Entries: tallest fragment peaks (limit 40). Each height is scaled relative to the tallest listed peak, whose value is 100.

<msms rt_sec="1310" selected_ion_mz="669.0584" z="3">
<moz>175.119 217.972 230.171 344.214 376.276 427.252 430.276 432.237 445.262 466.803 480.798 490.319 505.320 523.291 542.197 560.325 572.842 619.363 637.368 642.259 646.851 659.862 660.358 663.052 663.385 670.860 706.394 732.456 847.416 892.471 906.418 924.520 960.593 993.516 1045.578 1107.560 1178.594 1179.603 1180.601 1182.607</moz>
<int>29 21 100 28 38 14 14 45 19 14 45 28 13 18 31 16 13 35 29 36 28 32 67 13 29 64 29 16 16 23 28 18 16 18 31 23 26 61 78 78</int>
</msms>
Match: [TMT6plex]-K[TMT6plex]NSATPSELNEK[TMT6plex]
Assignment confidence: 99%
Mods: a TMT 6/10/11-plex tag on the N-terminus, a TMT 6/10/11-plex tag on K1 and a TMT 6/10/11-plex tag on K12 | Chemical formula: C78[13C]12H152N19[15N]3O28 | Monoisotopic mass: 2004.1460 Da | Bonds covered: 7 of 11
Explained peaks:
230.171,whole tag
376.276,y1
430.276,b4++
480.798,b5++
505.320,y2
523.291,y7++
572.842,b7++
619.363,y3
637.368,b8++
663.052,prec-H2O+++
663.385,prec-NH3+++
732.456,y4
960.593,b5
1045.578,y7

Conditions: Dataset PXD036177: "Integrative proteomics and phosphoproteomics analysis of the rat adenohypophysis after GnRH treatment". Organism of origin: Rattus norvegicus. Recorded for this sample: material: adenohypophysis; multiplexed conditions: negative control and GnRH (gonadorelin) treated. Digestion of the proteins employed trypsin. Acquired on Q Exactive HF with HCD.